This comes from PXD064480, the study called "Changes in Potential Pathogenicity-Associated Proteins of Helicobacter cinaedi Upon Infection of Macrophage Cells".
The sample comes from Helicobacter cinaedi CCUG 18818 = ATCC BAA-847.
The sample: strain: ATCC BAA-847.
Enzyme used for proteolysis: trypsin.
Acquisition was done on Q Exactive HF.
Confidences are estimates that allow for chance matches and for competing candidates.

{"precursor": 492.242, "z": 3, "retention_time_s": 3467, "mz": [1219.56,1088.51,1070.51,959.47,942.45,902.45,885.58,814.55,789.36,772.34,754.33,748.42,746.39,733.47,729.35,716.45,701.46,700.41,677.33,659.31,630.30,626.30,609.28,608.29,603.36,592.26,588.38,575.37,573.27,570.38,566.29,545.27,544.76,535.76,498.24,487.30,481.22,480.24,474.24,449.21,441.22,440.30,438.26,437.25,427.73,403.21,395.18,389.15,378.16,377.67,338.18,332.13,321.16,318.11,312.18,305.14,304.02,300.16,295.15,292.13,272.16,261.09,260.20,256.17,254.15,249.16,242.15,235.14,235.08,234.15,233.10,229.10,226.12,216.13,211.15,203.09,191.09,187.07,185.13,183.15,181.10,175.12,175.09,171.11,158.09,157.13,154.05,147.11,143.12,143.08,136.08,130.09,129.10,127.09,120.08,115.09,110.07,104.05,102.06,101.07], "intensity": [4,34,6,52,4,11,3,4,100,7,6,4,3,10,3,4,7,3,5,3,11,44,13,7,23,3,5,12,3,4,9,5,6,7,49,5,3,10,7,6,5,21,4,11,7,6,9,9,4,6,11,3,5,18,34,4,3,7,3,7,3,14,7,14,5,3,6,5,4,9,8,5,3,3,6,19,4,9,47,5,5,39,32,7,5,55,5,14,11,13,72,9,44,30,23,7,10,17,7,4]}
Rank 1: LAAMEGIYQGEHR, probability 0.99
Mods: none
Explained intensity: 67%
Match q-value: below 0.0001
Protein: Cytochrome bd quinol oxidase subunit I (cydA, A0AAI8QF76)
Residues: 258-270
Species: Helicobacter cinaedi
Observed mass: 1473.704 Da
Interpreted peaks: 175.12 [y1], 312.18 [y2], 441.22 [y3], 498.24 [y4], 626.30 [y5], 789.36 [y6], 395.18 [y6^2], 902.45 [y7], 959.47 [y8], 480.24 [y8^2], 1088.51 [y9], 544.76 [y9^2], 1219.56 [y10], 185.13 [b2], 256.17 [b3], 573.27 [b6], 158.09 [y1-NH3], 295.15 [y2-NH3], 481.22 [y4-NH3], 608.29 [y5-H2O], 609.28 [y5-NH3], 305.14 [y5-NH3^2], 772.34 [y6-NH3], 942.45 [y8-NH3], 1070.51 [y9-H2O], 535.76 [y9-H2O^2], 157.13 [a2], 545.27 [a6], 115.09 [AA-CO internal], 143.08 [AA internal], 143.12 [GI-CO internal], 171.11 [GI internal], 175.09 [AM-CO internal], 187.07 [EG internal], 203.09 [AM internal], 233.10 [ME-CO internal], 261.09 [ME internal], 292.13 [YQ internal], 300.16 [EGI internal], 318.11 [MEG internal], 332.13 [AME internal], 389.15 [AMEG internal], 101.07 [immonium Q], 102.06 [immonium E], 104.05 [immonium M], 110.07 [immonium H], 136.08 [immonium Y]